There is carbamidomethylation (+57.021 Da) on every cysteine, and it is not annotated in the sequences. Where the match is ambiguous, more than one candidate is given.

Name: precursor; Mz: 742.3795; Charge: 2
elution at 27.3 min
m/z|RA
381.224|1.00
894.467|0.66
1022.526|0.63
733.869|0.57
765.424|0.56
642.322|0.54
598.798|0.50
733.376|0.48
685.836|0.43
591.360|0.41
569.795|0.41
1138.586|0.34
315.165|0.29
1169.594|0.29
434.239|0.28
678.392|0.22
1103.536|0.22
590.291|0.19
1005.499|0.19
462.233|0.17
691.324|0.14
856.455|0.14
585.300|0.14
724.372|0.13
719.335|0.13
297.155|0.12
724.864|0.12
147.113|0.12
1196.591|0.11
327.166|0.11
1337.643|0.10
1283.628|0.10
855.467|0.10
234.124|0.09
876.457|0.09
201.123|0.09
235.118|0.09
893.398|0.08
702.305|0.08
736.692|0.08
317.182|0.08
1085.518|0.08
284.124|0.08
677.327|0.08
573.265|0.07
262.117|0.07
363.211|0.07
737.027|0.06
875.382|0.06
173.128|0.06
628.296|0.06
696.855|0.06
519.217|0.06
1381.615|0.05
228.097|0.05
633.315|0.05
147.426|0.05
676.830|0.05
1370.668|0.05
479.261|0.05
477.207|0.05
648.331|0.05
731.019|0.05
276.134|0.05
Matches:
1. LSNFQESSPLPHK, 0.99
Modified residues: none
Theoretical neutral mass: 1482.7467 Da
Mass error: -1.5 ppm
Backbone bonds with an ion: 10 of 12
Order not fixed by the main ion series: P9-L10, P11-H12
Fragment annotation: 381.224 [y3] | 894.467 [y8] | 1022.526 [y9] | 733.869 [prec-NH3^2] | 765.424 [y7] | 642.322 [y11^2] | 733.376 [prec-H2O^2] | 685.836 [y12^2] | 591.360 [y5] | 315.165 [b3] | 1169.594 [y10] | 434.239 [a4] | 678.392 [y6] | 1103.536 [b10] | 590.291 [b5] | 1005.499 [y9-NH3] | 462.233 [b4] | 585.300 [y10^2] | 719.335 [b6] | 297.155 [b3-H2O] | 147.113 [y1] | 1337.643 [b12] | 1283.628 [y11] | 234.124 [int(NF-CO)] | 876.457 [y8-H2O] | 201.123 [b2] | 235.118 [int(PH)] | 893.398 [b8] | 702.305 [b6-NH3] | 1085.518 [b10-H2O] | 677.327 [y12-NH3^2] | 573.265 [b5-NH3] | 262.117 [int(NF)] | 363.211 [y3-H2O] | 875.382 [b8-H2O] | 173.128 [a2] | 519.217 [int(NFQE)] | 633.315 [y11-H2O^2] | 676.830 [y12-H2O^2] | 1370.668 [y12] | 477.207 [int(SNFQ)] | 276.134 [int(FQ)]

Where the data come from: Fragmented using HCD. The peptides are synthetic standards.